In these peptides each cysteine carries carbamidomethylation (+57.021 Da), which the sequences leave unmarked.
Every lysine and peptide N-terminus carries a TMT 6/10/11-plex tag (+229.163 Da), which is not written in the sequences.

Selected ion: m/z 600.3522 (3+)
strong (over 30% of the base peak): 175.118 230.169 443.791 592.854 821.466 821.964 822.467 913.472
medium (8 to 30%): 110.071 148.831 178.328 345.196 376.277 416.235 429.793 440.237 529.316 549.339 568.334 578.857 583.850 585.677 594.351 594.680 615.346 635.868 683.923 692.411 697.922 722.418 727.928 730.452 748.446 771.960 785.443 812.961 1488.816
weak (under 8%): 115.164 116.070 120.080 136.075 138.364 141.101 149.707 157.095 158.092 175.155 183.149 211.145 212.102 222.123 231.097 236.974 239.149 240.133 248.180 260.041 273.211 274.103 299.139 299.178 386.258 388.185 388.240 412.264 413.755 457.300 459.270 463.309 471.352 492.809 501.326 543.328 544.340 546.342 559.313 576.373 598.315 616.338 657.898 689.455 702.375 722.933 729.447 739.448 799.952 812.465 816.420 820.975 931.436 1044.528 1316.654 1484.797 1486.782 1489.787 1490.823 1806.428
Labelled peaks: 175.118 -> y1 +R; 615.346 -> y5; 702.375 -> y6 +S; 816.420 -> y7 +N; 913.472 -> y8 +P; 635.868 -> y9++ +K; 692.411 -> y10++ +L; 727.928 -> y11++ +A; 345.196 -> b1 +D; 416.235 -> b2 +A; 529.316 -> b3 +L; 443.791 -> b4++ +K; 549.339 -> b6++ +PN; 592.854 -> b7++ +S; 697.922 -> b9++ +PL; 748.446 -> b10++ +T; 812.961 -> b11++ +E; 158.092 -> y1-NH3; 388.185 -> y3-NH3; 598.315 -> y5-NH3; 583.850 -> b7-H2O++; 739.448 -> b10-H2O++; 388.240 -> a2; 501.326 -> a3; 594.351 -> parent-H2O+++; 594.680 -> parent-NH3+++; 230.169 -> tag ion
Interpretation: DALKPNSPLTER (almost certain)
Formula: C73[13C]8H137N19[15N]2O24 | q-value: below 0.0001 | Protein: Tetratricopeptide repeat protein 38 (TTC38, Q5R3I4) | Position in protein: 446-457 | Protein's organism: Homo sapiens | Order taken from the database: P8-L9

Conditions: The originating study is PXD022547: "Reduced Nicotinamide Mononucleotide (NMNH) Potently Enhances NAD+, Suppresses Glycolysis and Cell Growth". Species sampled: Homo sapiens. Recorded for this sample: material: cultured cells. Protein cleavage by trypsin. Spectra from Orbitrap Fusion Lumos, fragmentation method HCD.